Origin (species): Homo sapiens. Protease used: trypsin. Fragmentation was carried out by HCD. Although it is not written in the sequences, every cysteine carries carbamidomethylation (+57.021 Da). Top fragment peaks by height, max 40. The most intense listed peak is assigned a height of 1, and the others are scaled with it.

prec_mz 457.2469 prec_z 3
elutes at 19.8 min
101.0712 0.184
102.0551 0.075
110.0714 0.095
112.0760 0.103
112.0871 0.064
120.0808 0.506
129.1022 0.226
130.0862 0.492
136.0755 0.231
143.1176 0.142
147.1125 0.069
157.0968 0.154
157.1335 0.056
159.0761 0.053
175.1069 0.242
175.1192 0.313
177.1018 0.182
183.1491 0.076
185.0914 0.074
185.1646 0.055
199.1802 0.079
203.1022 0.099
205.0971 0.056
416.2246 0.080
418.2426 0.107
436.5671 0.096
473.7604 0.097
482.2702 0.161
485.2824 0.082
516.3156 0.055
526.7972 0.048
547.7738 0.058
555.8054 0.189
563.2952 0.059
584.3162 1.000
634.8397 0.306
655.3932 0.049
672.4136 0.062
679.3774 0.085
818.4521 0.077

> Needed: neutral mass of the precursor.
Neutral mass: 1368.719 Da; formula: (m/z − 1.00728) × 3.

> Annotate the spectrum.
y1+ 175.12
y5+ 672.41
y6++ 418.24
y7++ 482.27
y8++ 555.81
y9++ 584.32
y10++ 634.84
b2+ 203.10
y5-NH3+ 655.39
y6-NH3+ 818.45
y7-NH3++ 473.76
b2-H2O+ 185.09
a2+ 175.11
internal TG 159.08
internal GF-CO 177.10
internal GF 205.10
imm(Q) 101.07
imm(E) 102.06
imm(R-NH3) 112.09
imm(F) 120.08
imm(Y) 136.08

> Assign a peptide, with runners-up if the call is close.
- TTGFQYELVRR [0.99]

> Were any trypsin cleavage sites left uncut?
Missed cleavages: 1; C-terminal to R10.

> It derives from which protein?
Meteorin-like protein (METRNL, Q641Q3), residues 165 to 175.

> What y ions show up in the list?
y1, y5, y6, y7, y8, y9 and y10.